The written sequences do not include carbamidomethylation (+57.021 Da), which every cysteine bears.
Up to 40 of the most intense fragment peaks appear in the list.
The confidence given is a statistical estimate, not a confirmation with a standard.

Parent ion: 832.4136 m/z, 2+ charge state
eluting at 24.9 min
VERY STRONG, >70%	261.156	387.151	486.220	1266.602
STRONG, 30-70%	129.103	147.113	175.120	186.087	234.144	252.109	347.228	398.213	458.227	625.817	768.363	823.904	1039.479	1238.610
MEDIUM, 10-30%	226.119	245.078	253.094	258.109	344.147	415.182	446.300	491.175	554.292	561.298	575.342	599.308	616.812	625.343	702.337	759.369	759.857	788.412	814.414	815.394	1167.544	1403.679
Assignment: ANLDEPQRDAGVHNK
Posterior probability: 99%
Matched intensity: 57%
Annotated peaks:
mz,ion
129.103,y1-H2O
147.113,y1
186.087,b2
226.119,int. PQ
245.078,int. DE
252.109,int. HN
261.156,y2
398.213,y3
561.298,y10²⁺
616.812,y11-H2O²⁺
625.343,y6
625.817,y11²⁺
702.337,b13²⁺
759.369,b14²⁺
768.363,b7
823.904,precursor-NH3²⁺
1039.479,b9
1167.544,b11
1238.610,a12
1266.602,b12
1403.679,b13

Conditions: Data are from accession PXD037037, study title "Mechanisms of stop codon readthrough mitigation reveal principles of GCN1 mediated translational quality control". Species listed for the study: Caenorhabditis elegans and Homo sapiens. Protein digestion was performed with trypsin. Acquired on Q Exactive HF with HCD.